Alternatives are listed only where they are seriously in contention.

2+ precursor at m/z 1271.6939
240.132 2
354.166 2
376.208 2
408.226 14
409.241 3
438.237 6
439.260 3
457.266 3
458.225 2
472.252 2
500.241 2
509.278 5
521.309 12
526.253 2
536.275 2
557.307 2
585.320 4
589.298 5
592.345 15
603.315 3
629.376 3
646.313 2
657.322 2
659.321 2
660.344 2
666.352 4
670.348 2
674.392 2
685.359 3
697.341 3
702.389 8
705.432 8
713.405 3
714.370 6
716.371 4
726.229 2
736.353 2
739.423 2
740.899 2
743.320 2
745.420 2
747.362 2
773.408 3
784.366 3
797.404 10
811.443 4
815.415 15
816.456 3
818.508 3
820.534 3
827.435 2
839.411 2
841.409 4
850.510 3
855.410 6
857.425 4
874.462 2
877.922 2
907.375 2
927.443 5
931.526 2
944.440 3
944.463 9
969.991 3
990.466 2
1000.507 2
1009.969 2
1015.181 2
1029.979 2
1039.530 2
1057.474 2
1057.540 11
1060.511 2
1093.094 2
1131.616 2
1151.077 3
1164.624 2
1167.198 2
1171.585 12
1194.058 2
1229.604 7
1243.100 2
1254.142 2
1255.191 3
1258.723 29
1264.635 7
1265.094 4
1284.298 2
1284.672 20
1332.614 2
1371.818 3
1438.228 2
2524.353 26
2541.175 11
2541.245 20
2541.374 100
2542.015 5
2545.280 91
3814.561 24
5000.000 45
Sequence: TIEQLETELNLPQSQLLALFNK, highly likely, 85%; or TIELQETELNLPQSQLLALFNK, less likely, 10%
The peaks leave doubt about the order of one residue pair.
PTMs: none | Calculated monoisotopic mass: 2541.3690 Da | Mass error: +1.7 ppm | Observed mass: 2541.373 Da | Order taken from the database: T1-I2, E3-L5, P12-Q15, F20-K22
Peak identities for the first candidate: y3 (408.23); y4 (521.31); y5 (592.35); y6 (705.43); y7 (818.51); y11 (1258.72); y12 (1371.82); y20^2 (1164.62); b5 (585.32); b6 (714.37); b7 (815.42); b8 (944.46); b9 (1057.54); b10 (1171.59); b11 (1284.67); b6-NH3 (697.34); b7-H2O (797.40); b8-NH3 (927.44); b9-H2O (1039.53); int TELN (458.23)

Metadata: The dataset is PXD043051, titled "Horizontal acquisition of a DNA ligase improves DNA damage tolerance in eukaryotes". The specimen is from Adineta vaga. The sample: material: whole animal soluble protein extract. Digestion protease: trypsin. Spectrometer: timsTOF Pro.